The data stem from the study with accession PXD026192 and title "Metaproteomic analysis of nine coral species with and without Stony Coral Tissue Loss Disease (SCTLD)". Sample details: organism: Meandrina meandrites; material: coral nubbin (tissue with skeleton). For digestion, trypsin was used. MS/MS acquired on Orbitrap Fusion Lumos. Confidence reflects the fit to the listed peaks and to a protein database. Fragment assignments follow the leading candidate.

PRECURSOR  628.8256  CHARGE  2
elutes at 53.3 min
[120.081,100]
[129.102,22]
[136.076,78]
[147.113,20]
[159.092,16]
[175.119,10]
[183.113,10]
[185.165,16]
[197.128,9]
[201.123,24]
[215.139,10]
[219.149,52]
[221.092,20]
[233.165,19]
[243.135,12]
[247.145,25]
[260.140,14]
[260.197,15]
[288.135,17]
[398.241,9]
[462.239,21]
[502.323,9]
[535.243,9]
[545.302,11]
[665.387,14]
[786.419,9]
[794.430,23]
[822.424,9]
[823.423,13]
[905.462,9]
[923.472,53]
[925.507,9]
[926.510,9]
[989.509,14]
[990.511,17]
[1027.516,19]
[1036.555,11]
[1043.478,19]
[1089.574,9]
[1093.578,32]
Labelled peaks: 147.113 y1; 260.197 y2; 502.323 y4; 665.387 y5; 794.430 y6; 923.472 y7; 462.239 y7^2+; 1036.555 y8; 1093.578 y9; 221.092 b2; 129.102 y1-H2O; 905.462 y7-H2O; 535.243 int IEEY; 136.076 imm Y
Candidate: YGIEEYLEIK (prob. 99%)
PTMs: none
Elemental formula: C59H89N11O19
Theoretical neutral mass: 1255.6336 Da
Precursor mass error: +2.4 ppm
Share of listed intensity explained: 41%
Backbone bonds with an ion: 8 of 9
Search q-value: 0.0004
Stretches of unproven order: L7-E8